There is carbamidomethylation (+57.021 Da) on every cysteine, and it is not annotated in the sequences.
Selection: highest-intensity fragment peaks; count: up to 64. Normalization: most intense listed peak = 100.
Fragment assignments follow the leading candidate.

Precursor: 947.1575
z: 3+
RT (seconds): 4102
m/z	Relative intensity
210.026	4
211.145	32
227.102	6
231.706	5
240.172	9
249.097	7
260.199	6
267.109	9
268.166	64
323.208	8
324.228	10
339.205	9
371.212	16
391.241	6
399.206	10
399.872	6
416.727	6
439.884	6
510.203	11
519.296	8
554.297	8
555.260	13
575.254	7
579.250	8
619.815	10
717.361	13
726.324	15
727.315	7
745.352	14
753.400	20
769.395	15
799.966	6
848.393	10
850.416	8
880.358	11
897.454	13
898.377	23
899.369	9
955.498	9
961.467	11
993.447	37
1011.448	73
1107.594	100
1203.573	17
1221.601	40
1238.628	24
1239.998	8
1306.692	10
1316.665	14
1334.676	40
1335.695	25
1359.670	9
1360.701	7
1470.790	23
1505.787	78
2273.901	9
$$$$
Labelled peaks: {"IP internal": 211.15, "b2-H2O": 249.10, "y2": 260.20, "b2": 267.11, "GIP internal": 268.17, "IPI internal": 324.23, "PIQ internal": 339.21, "y3": 391.24, "PGLM internal": 399.21, "SYQM internal": 510.20, "y4": 519.30, "y9 2+": 554.30, "b6": 579.25, "y10 2+": 619.82, "PIQSYQ internal": 717.36, "b7": 726.32, "y13 2+": 753.40, "y6": 769.40, "b9-H2O": 880.36, "y7": 897.45, "b9": 898.38, "b10-H2O": 993.45, "b10": 1011.45, "y9": 1107.59, "b12-H2O": 1203.57, "b12": 1221.60, "y10": 1238.63, "a13": 1306.69, "b13-H2O": 1316.67, "b13": 1334.68, "y13": 1505.79}
Putative IDs:
  EHPSGAFN[Deamidated]GIPIIPGLMPIQSYQMIK	95%
Modifications: deamidation on N8 | Formula: C130H203N31O36S2 | Calculated mass: 2838.4448 Da | Error: +2.1 ppm | Cleavages seen: 14 of 25 | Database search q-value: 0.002 | Protein match: MTHFR SAM-binding regulatory domain-containing protein (FUG_LOCUS425944, A0A2H3HEI1) | Taxon: Gibberella zeae

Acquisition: The sample comes from Fusarium graminearum. The peptides come from proteins digested with trypsin. The instrument used was Q Exactive.